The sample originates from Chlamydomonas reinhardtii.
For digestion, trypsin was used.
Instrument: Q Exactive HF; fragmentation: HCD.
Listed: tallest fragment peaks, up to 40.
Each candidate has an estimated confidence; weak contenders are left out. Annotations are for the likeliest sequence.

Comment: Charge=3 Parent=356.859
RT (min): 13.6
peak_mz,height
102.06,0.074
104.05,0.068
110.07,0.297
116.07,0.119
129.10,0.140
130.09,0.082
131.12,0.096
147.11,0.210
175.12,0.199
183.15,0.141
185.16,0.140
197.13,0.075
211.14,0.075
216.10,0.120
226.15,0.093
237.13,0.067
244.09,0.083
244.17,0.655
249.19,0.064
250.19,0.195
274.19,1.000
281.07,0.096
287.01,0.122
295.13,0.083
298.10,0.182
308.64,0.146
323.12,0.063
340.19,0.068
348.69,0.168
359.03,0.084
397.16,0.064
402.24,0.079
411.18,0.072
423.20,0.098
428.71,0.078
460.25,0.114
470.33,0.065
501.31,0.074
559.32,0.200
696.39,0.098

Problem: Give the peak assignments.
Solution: y(1) +R (175.12), y(2) +V (274.19), y(4) +AD (460.25), y(5) +V (559.32), y(6) 2+ +H (348.69), y(7) 2+ +C[Carbamidomethyl] (428.71), a(2) (185.16), internal-C[Carbamidomethyl]HV (397.16), internal-LC[Carbamidomethyl]H (411.18), internal-HVAD (423.20), Imm-H (110.07)

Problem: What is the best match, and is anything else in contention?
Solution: VLC[Carbamidomethyl]HVADVR, 99%